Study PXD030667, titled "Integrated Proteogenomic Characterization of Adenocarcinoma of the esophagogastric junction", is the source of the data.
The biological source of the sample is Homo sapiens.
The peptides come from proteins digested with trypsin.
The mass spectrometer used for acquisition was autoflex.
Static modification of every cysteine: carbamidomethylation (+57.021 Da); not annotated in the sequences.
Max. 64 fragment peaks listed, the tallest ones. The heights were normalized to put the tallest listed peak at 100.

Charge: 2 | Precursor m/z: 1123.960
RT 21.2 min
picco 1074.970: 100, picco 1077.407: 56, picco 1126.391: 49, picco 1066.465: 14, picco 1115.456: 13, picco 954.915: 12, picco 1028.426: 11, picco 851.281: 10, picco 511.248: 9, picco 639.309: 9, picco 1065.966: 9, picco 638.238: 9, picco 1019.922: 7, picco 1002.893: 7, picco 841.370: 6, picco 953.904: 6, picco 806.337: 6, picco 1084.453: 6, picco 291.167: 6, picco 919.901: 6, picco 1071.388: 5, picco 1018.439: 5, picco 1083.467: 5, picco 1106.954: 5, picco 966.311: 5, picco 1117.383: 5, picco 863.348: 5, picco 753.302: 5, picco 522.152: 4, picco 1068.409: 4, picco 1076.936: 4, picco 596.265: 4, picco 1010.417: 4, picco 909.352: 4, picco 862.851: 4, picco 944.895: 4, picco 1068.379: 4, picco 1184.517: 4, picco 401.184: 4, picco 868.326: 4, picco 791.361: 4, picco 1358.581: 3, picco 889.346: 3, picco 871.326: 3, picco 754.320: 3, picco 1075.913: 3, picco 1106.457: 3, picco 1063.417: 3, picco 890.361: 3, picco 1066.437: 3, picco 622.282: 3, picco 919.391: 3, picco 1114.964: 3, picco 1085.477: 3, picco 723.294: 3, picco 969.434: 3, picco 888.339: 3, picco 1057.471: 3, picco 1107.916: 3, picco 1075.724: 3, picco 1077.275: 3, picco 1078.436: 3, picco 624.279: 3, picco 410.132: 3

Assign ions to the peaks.
y3 291.167
b3 410.132
y5 511.248
y6-NH3 622.282
b5 638.238
y6 639.309
b7-H3PO4 791.361
y8 841.370
y17^2+ 862.851
y17^2+ 13C 863.348
b7-H2O 871.326
b17-H2O^2+ 888.339
b7 889.346
y18^2+ 919.391
y18^2+ 13C 919.901
y19-H3PO4^2+ 953.904
y9 969.434
y19^2+ 1002.893
y20-H3PO4^2+ 1018.439
b9 1063.417
y11-NH3 1066.437
b10-H3PO4 1066.465
prec-H3PO4^2+ 1074.970
y11 1083.467
prec-H2O^2+ 1114.964
prec-NH3^2+ 1115.456
y12 1184.517
y14 1358.581

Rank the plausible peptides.
1) LES(+79.97)IDNHSSTGGQSDQGYGSK 99%

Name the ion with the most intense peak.
The m/z 1074.970 peak is prec-H3PO4^2+, meaning the whole peptide after loss of phosphoric acid.

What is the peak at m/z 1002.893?
m/z 1002.893, ion y19^2+, the last 19 residues (SIDNHSSTGGQSDQGYGSK), charge 2+.